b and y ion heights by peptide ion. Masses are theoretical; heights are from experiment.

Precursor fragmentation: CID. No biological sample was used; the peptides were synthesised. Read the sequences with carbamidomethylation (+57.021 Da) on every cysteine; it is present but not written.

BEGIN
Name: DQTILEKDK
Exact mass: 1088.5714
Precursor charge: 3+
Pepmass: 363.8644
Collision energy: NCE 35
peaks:
147.113,31 <y1+> | 195.621,6 <y3++> | 244.093,216 <b2+> | 260.142,30 <y4++> | 262.140,12 <y2+> | 316.684,80 <y5++> | 345.140,30 <b3+> | 373.226,72 <y6++> | 414.727,22 <b7++> | 423.750,999 <y7++>
458.225,17 <b4+> | 472.240,62 <b8++> | 487.779,33 <y8++> | 519.277,33 <y4+> | 571.309,4 <b5+> | 632.361,71 <y5+> | 700.351,14 <b6+> | 745.445,1 <y6+>
END

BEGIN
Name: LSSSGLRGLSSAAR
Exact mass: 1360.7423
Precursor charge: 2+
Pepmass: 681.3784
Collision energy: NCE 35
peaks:
201.123,52 <b2+> | 246.156,61 <y2+> | 288.155,52 <b3+> | 317.193,79 <y3+> | 331.185,37 <y7++> | 351.201,54 <b7++> | 375.187,64 <b4+> | 404.225,178 <y4+> | 409.236,80 <y8++> | 432.209,66 <b5+>
436.253,31 <b9++> | 465.778,102 <y9++> | 491.257,355 <y5+> | 494.288,168 <y10++> | 523.285,142 <b11++> | 537.804,211 <y11++> | 545.293,130 <b6+> | 558.804,487 <b12++> | 581.320,338 <y12++> | 594.323,169 <b13++>
604.341,225 <y6+> | 624.836,327 <y13++> | 661.363,886 <y7+> | 701.394,341 <b7+> | 758.416,132 <b8+> | 817.464,72 <y8+> | 871.500,270 <b9+> | 930.548,54 <y9+> | 958.532,165 <b10+> | 987.569,126 <y10+>
1045.564,127 <b11+> | 1074.601,85 <y11+> | 1116.601,314 <b12+> | 1161.633,69 <y12+> | 1187.638,999 <b13+>
END

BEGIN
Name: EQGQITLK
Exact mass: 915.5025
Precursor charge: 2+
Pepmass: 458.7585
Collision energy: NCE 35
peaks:
147.113,101 <y1+> | 258.108,30 <b2+> | 260.197,163 <y2+> | 315.130,10 <b3+> | 330.208,4 <y6++> | 361.245,752 <y3+> | 394.237,12 <y7++> | 443.188,9 <b4+> | 474.329,999 <y4+> | 556.273,5 <b5+>
602.387,52 <y5+> | 657.320,5 <b6+> | 659.409,381 <y6+> | 770.404,8 <b7+>
END

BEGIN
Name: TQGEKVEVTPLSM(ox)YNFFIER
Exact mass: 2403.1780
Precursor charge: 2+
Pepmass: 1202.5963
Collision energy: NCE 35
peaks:
416.178,47 <b4+> | 417.246,28 <y3+> | 535.280,2 <b10++> | 544.273,77 <b5+> | 564.314,77 <y4+> | 635.338,3 <b12++> | 643.341,234 <b6+> | 668.324,16 <y10++> | 708.856,16 <b13++> | 711.382,66 <y5+>
716.850,9 <y11++> | 767.374,10 <y12++> | 772.384,163 <b7+> | 790.387,7 <b14++> | 825.425,97 <y6+> | 847.409,2 <b15++> | 871.452,415 <b8+> | 881.429,8 <y14++> | 920.943,13 <b16++> | 930.964,8 <y15++>
972.500,501 <b9+> | 988.489,93 <y7+> | 1051.019,23 <b18++> | 1069.552,19 <b10+> | 1088.043,115 <y18++> | 1115.540,5 <b19++> | 1135.524,59 <y8+> | 1152.073,7 <y19++> | 1182.636,103 <b11+> | 1222.556,118 <y9+>
1269.668,49 <b12+> | 1335.640,31 <y10+> | 1416.704,59 <b13+> | 1432.693,999 <y11+> | 1533.741,664 <y12+> | 1579.767,30 <b14+> | 1632.809,223 <y13+> | 1693.810,26 <b15+> | 1761.852,338 <y14+> | 1840.879,30 <b16+>
1860.920,125 <y15+> | 1987.947,13 <b17+> | 1989.015,32 <y16+>
END

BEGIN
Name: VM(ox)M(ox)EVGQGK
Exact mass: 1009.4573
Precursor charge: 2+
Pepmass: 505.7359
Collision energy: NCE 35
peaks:
147.113,25 <y1+> | 195.111,14 <y4++> | 204.134,224 <y2+> | 247.111,81 <b2+> | 309.166,16 <y6++> | 332.193,87 <y3+> | 382.684,33 <y7++> | 389.214,849 <y4+> | 394.146,359 <b3+> | 456.202,822 <y8++>
488.283,999 <y5+> | 523.189,272 <b4+> | 617.325,447 <y6+> | 622.258,476 <b5+> | 679.279,84 <b6+> | 764.361,300 <y7+> | 807.338,247 <b7+> | 864.359,129 <b8+> | 911.396,190 <y8+>
END

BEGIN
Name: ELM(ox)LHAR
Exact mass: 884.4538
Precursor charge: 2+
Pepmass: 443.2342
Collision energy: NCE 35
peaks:
175.119,192 <y1+> | 243.134,140 <b2+> | 246.156,662 <y2+> | 248.653,86 <y4++> | 320.660,7 <b5++> | 322.171,662 <y5++> | 356.178,14 <b6++> | 378.713,580 <y6++> | 383.215,999 <y3+> | 390.169,305 <b3+>
496.299,866 <y4+> | 503.253,62 <b4+> | 640.312,207 <b5+> | 643.334,628 <y5+> | 711.349,127 <b6+>
END

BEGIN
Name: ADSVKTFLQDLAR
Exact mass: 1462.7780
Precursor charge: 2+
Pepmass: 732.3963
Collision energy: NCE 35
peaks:
246.156,26 <y2+> | 274.103,35 <b3+> | 301.661,4 <b6++> | 358.208,4 <y6++> | 359.240,152 <y3+> | 373.172,54 <b4+> | 375.195,2 <b7++> | 431.737,5 <b8++> | 474.267,122 <y4+> | 482.267,5 <y8++>
501.267,37 <b5+> | 546.314,263 <y9++> | 553.280,7 <b10++> | 595.848,45 <y10++> | 602.314,286 <b6+> | 602.326,286 <y5+> | 609.822,6 <b11++> | 639.364,673 <y11++> | 645.340,56 <b12++> | 696.878,52 <y12++>
715.410,269 <y6+> | 749.383,42 <b7+> | 862.467,484 <b8+> | 862.478,484 <y7+> | 963.526,999 <y8+> | 990.525,38 <b9+> | 1091.621,253 <y9+> | 1105.552,98 <b10+> | 1190.689,13 <y10+> | 1218.636,36 <b11+>
1277.721,6 <y11+> | 1289.674,35 <b12+>
END

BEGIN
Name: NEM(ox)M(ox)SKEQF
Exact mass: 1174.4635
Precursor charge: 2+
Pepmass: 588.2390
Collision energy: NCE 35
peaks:
166.086,9 <y1+> | 244.093,80 <b2+> | 276.145,90 <y4++> | 294.145,58 <y2+> | 319.661,1 <y5++> | 377.149,11 <b6++> | 391.128,71 <b3+> | 393.179,4 <y6++> | 423.187,90 <y3+> | 441.670,133 <b7++>
466.696,167 <y7++> | 505.700,999 <b8++> | 531.218,69 <y8++> | 538.164,120 <b4+> | 551.282,74 <y4+> | 625.196,89 <b5+> | 638.314,112 <y5+> | 753.291,151 <b6+> | 785.350,127 <y6+> | 882.333,219 <b7+>
932.385,162 <y7+> | 1010.392,105 <b8+> | 1061.428,2 <y8+>
END

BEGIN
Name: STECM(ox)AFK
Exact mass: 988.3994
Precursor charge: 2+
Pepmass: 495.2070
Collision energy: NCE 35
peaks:
147.113,83 <y1+> | 189.087,223 <b2+> | 294.181,166 <y2+> | 318.130,46 <b3+> | 365.218,77 <y3+> | 401.167,324 <y6++> | 451.691,243 <y7++> | 478.160,232 <b4+> | 512.254,132 <y4+> | 625.196,36 <b5+>
672.284,450 <y5+> | 696.233,117 <b6+> | 801.327,999 <y6+> | 843.301,329 <b7+> | 902.375,10 <y7+>
END